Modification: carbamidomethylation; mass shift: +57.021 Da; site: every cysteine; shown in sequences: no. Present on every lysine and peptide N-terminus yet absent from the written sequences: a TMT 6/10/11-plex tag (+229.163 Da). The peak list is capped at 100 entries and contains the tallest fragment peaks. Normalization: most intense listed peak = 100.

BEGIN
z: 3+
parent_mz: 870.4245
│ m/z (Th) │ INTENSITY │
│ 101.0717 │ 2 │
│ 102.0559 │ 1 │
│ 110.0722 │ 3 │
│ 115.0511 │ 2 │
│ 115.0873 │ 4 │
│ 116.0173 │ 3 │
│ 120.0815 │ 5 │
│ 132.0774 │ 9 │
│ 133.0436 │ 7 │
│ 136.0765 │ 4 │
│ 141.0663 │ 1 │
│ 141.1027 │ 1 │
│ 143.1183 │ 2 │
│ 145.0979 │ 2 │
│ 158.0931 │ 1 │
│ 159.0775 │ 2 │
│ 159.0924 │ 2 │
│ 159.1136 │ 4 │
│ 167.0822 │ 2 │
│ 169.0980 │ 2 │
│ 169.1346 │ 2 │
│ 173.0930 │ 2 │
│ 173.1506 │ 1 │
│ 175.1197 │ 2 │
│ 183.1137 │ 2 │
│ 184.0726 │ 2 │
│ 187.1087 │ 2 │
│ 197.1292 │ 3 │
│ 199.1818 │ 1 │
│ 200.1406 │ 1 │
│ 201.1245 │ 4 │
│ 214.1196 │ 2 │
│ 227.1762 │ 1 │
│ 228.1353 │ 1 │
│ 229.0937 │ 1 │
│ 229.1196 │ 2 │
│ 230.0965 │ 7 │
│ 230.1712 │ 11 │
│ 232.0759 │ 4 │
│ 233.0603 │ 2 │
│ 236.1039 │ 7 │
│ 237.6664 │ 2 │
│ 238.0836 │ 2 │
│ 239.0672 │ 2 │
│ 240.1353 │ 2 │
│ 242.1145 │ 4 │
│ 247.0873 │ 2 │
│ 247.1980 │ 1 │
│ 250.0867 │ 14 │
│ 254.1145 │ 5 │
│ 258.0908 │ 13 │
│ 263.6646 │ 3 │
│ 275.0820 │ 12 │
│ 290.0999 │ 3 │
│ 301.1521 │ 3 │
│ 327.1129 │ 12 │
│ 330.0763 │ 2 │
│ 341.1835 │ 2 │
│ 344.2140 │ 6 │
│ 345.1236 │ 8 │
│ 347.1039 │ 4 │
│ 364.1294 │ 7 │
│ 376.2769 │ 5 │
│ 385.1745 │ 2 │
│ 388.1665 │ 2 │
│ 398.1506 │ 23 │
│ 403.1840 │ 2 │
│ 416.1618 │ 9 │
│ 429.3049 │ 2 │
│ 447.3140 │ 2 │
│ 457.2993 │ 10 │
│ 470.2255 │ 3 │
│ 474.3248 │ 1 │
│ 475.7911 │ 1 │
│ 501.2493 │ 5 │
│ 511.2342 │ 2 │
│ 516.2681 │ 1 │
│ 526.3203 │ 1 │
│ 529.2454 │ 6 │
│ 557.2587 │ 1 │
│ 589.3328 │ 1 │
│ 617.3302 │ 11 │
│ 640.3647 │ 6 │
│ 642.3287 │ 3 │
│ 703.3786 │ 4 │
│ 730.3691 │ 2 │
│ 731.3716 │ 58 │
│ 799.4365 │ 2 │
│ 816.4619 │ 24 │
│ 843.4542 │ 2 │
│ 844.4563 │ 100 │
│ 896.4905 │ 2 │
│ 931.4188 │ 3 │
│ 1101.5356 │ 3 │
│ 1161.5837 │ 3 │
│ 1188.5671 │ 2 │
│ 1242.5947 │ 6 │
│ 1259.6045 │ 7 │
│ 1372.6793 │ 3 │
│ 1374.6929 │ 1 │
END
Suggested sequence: NLCNIPCSALLSSDITASVNCA (0.99)
Elemental formula: C104[13C]4H182N29[15N]O38S3
Precursor error: +0.7 ppm
Intensity explained: 73%
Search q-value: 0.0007
Protein: Lysozyme C (LYZ, P00698)
Taxon: Gallus gallus
Termini: one end was not made by the enzyme
Residues the ladder does not order: P6-C7, L11-V19, C21-A22
Interpreted peaks:
- immonium C(cam), 133.0436
- SA-H2O internal, 141.0663
- TA-CO internal, 145.0979
- SA internal, 159.0775
- SV-CO internal, 159.1136
- SV-H2O internal, 169.0980
- TA internal, 173.0930
- LS-H2O internal, 183.1137
- SV internal, 187.1087
- LL-CO internal, 199.1818
- NI-CO internal, 200.1406
- LS internal, 201.1245
- VN internal, 214.1196
- LL internal, 227.1762
- NI internal, 228.1353
- DI internal, 229.1196
- PC-CO internal, 230.0965
- whole tag, 230.1712
- y2-H2O, 232.0759
- CN-CO internal, 247.0873
- y2, 250.0867
- PC internal, 258.0908
- CN internal, 275.0820
- SSD internal, 290.0999
- SVN internal, 301.1521
- PCS-H2O internal, 327.1129
- b1, 344.2140
- PCS internal, 345.1236
- y3-NH3, 347.1039
- y3, 364.1294
- LCN internal, 388.1665
- LSSD internal, 403.1840
- PCSA internal, 416.1618
- a2, 429.3049
- b2, 457.2993
- LCNI internal, 501.2493
- PCSAL internal, 529.2454
- a3, 589.3328
- b3, 617.3302
- PCSALL internal, 642.3287
- a4, 703.3786
- b4, 731.3716
- a5, 816.4619
- b5, 844.4563
- b7, 1101.5356
- b8, 1188.5671
- b9-NH3, 1242.5947
- b9, 1259.6045
- b10, 1372.6793

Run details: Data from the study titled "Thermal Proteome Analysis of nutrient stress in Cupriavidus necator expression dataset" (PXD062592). The specimen is from Cupriavidus necator H16. Peptides were generated by digestion with trypsin. MS used: Q Exactive. These are deconvoluted peaks, so an ion of higher charge, the precursor included, can appear at its 1+ m/z.